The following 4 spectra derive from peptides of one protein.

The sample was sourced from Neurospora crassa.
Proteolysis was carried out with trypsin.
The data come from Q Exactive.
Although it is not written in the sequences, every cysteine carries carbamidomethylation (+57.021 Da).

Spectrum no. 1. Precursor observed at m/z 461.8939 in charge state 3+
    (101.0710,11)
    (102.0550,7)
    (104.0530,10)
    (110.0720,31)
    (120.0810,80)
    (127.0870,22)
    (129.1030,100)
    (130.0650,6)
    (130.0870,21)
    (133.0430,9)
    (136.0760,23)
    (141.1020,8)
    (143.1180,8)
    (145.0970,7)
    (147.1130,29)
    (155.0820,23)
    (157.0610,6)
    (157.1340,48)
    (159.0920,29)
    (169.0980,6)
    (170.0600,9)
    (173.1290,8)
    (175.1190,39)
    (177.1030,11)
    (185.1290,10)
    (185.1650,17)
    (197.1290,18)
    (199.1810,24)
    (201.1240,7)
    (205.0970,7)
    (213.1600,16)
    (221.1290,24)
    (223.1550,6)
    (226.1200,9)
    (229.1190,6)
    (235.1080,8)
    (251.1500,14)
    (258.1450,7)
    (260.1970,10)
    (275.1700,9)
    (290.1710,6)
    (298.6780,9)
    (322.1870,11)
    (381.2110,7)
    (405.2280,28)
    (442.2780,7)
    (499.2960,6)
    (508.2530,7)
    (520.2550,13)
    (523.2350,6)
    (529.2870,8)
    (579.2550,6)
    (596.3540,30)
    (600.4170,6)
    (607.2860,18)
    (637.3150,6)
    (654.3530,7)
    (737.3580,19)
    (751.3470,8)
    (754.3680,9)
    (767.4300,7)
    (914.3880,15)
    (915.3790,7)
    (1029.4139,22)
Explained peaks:
  175.1190 y1 +R
  405.2280 y3 +MV
  520.2550 y4 +D
  607.2860 y5 +S
  914.3880 y7 +CF
  1029.4139 y8 +D
  579.2550 y9^2 +K
  199.1810 a2
  104.0530 imm. M
  120.0810 imm. F
  133.0430 imm. C(cam)
Leading candidate: IIKDCFSDMVR
Match confidence: 0.90

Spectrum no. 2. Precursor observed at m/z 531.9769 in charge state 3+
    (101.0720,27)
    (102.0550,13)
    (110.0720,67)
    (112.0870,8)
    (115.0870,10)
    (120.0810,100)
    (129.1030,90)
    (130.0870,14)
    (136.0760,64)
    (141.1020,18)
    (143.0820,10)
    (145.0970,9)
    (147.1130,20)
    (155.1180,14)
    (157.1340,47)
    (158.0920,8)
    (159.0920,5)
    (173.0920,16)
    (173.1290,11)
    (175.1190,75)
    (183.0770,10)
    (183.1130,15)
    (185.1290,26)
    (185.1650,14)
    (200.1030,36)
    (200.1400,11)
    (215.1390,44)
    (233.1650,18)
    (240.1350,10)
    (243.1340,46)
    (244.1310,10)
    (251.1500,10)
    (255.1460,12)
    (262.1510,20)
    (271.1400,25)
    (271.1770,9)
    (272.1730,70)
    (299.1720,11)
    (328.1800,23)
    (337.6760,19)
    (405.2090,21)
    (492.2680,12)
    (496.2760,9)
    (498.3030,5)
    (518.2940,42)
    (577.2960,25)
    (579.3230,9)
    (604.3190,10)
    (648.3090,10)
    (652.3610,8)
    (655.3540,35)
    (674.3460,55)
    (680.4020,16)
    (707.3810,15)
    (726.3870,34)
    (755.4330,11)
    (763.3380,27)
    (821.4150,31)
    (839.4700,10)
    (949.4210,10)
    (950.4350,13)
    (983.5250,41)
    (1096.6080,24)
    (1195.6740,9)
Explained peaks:
  175.1190 y1 +R
  405.2090 y3 +TE
  518.2940 y4 +L
  655.3540 y5 +H
  328.1800 y5^2
  726.3870 y6 +A
  839.4700 y7 +L
  983.5250 y9 +GS
  492.2680 y9^2
  1096.6080 y10 +I
  1195.6740 y11 +V
  200.1400 b2 +KA
  271.1770 b3 +A
  498.3030 b5 +QV
  755.4330 b8 +IGS
  158.0920 y1-NH3
  183.1130 b2-NH3
  271.1400 internal AAQ
  299.1720 internal AQV
  101.0720 imm. Q
  102.0550 imm. E
  110.0720 imm. H
  112.0870 imm. R-NH3
Leading candidate: KAAQVIGSLAHLTER
Match confidence: 0.99

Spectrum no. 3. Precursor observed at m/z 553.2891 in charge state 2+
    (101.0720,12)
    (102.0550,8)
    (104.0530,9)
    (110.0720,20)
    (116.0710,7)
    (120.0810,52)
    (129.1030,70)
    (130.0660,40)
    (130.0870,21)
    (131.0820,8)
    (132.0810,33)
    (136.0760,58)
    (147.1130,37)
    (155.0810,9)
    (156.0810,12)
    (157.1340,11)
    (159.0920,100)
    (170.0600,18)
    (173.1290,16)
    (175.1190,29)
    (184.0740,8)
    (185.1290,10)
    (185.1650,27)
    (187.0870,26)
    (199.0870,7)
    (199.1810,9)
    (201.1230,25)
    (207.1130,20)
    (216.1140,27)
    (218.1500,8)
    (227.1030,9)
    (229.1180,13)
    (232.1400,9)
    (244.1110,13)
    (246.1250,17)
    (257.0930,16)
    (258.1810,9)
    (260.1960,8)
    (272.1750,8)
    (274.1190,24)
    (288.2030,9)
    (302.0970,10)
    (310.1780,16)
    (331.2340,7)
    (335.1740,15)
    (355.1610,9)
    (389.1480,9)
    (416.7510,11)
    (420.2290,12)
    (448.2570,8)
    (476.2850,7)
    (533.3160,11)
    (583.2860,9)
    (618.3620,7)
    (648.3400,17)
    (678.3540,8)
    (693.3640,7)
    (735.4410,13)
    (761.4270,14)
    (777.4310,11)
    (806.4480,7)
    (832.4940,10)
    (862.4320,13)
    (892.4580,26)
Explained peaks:
  147.1130 y1 +K
  260.1960 y2 +L
  420.2290 y3 +C
  533.3160 y4 +L
  648.3400 y5 +D
  761.4270 y6 +I
  129.1030 y1-H2O
  130.0870 y1-NH3
  131.0820 a2
  389.1480 internal DLC
  159.0920 imm. W
Leading candidate: ASWIDLCLK
Match confidence: 0.99

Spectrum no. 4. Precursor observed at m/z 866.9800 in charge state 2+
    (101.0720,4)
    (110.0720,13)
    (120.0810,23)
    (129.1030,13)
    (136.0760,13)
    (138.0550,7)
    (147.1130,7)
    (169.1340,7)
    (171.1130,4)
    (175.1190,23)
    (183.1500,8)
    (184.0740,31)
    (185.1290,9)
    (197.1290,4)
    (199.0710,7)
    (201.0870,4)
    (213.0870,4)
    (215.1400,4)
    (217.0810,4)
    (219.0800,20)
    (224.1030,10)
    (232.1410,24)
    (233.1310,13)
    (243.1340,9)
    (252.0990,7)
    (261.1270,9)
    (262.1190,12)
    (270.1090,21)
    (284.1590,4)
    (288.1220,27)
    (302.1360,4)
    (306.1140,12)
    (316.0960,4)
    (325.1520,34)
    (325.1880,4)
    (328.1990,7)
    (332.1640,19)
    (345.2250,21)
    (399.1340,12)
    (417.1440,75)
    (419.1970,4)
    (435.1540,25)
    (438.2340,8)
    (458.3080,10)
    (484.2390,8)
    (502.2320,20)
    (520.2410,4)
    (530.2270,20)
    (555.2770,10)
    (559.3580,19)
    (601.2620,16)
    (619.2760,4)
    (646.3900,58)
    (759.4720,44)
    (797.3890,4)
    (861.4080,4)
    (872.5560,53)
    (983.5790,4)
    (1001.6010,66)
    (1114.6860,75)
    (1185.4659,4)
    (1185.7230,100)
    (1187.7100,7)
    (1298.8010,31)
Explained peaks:
  175.1190 y1 +R
  232.1410 y2 +G
  345.2250 y3 +L
  458.3080 y4 +I
  559.3580 y5 +T
  646.3900 y6 +S
  759.4720 y7 +L
  872.5560 y8 +L
  1001.6010 y9 +E
  1114.6860 y10 +L
  1185.7230 y11 +A
  1298.8010 y12 +I
  217.0810 b2 +ES
  288.1220 b3 +A
  435.1540 b4 +M[+15.9949]
  619.2760 b6 +IA
  861.4080 b8 +LE
  328.1990 y3-NH3
  983.5790 y9-H2O
  199.0710 b2-H2O
  270.1090 b3-H2O
  417.1440 b4-H2O
  484.2390 b5-CH4SO
  530.2270 b5-H2O
  555.2770 b6-CH4SO
  601.2620 b6-H2O
  171.1130 internal LG
  185.1290 internal IA
  197.1290 internal TI-H2O
  215.1400 internal TI
  219.0800 internal AM[+15.9949]
  233.1310 internal M[+15.9949]I-CO
  243.1340 internal LE
  261.1270 internal M[+15.9949]I
  306.1140 internal SAM[+15.9949]
  332.1640 internal AM[+15.9949]I
  419.1970 internal SAM[+15.9949]I
Leading candidate: ESAM[+15.9949]IALELLSTILGR
Match confidence: 0.99

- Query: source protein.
  eIF-2-alpha kinase activator GCN1 (NCU05803, Q7S5P0).